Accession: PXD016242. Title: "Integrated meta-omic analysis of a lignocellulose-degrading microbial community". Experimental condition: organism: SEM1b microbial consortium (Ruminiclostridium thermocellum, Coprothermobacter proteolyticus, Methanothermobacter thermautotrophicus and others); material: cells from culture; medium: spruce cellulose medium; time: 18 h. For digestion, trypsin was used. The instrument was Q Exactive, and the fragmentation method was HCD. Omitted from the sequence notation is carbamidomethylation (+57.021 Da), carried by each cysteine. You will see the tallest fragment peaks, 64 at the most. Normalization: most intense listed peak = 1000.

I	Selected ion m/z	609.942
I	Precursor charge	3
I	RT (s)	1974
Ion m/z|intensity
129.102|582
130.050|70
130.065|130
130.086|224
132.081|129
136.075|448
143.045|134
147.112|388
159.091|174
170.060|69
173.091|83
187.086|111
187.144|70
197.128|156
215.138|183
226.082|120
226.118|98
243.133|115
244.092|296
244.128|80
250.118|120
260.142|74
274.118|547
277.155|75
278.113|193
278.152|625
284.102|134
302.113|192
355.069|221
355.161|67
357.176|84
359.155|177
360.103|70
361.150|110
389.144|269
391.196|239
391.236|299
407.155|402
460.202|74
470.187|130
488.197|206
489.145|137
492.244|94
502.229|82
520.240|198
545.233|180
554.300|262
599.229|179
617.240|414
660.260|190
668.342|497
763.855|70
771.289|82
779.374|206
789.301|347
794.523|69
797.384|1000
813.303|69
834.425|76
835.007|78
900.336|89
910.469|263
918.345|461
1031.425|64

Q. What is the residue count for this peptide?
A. 14 residues.

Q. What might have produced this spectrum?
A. DWKDDEEIENYLMK
Estimated confidence: 99%
Could also be: none in contention

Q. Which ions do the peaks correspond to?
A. {"129.102": "y1-H2O", "130.086": "y1-NH3", "136.075": "imm(Y)", "147.112": "y1", "159.091": "imm(W)", "215.138": "int. EI-CO", "226.082": "int. EN-H2O", "243.133": "int. EI", "244.092": "int. EN", "244.128": "int. KD", "250.118": "int. NY-CO", "260.142": "y2-H2O", "274.118": "a2", "277.155": "int. YL", "278.113": "int. NY", "278.152": "y2", "284.102": "b2-H2O", "302.113": "b2", "357.176": "int. IEN", "359.155": "int. KDD", "360.103": "int. DDE", "389.144": "int. ENY-H2O", "391.196": "int. NYL", "391.236": "y3", "407.155": "int. ENY", "488.197": "int. KDDE", "489.145": "int. DDEE", "520.240": "int. IENY", "545.233": "b4", "554.300": "y4", "660.260": "b5", "668.342": "y5", "763.855": "y12++", "771.289": "b6-H2O", "779.374": "y6-H2O", "789.301": "b6", "797.384": "y6", "900.336": "b7-H2O", "910.469": "y7", "918.345": "b7", "1031.425": "b8"}